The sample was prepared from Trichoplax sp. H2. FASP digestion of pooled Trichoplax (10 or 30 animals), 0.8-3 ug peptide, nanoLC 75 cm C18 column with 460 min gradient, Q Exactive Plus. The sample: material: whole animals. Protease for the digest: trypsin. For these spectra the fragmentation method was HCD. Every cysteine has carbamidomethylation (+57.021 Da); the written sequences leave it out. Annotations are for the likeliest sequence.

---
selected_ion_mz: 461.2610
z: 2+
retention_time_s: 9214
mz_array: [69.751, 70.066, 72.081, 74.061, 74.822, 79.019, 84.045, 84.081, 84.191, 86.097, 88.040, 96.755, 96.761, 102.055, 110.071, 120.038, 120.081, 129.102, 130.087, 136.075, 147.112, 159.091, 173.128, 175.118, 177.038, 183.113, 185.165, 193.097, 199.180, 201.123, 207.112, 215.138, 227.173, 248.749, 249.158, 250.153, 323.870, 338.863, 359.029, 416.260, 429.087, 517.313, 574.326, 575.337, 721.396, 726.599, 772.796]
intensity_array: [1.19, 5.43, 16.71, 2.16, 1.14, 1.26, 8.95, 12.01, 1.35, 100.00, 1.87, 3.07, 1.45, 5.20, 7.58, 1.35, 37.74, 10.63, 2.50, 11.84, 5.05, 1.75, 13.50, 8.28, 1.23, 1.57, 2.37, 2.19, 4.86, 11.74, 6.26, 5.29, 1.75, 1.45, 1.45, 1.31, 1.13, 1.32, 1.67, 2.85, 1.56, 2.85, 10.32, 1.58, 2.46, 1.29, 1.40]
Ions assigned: 86.097 [immonium L/I], 120.081 [immonium F], 173.128 [a2], 201.123 [b2], 574.326 [y6], 175.118 [y1], 517.313 [y5], 416.260 [y4], 721.396 [y7], 74.061 [immonium T], 183.113 [b2-H2O], 250.153 [y5-H2O^2]
Interpretation: LSFGTAGLR - firm
Modified residues: none
Error: -0.6 ppm
Share of listed intensity explained: 59%
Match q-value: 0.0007
Residues the ladder does not order: L1-S2, A6-L8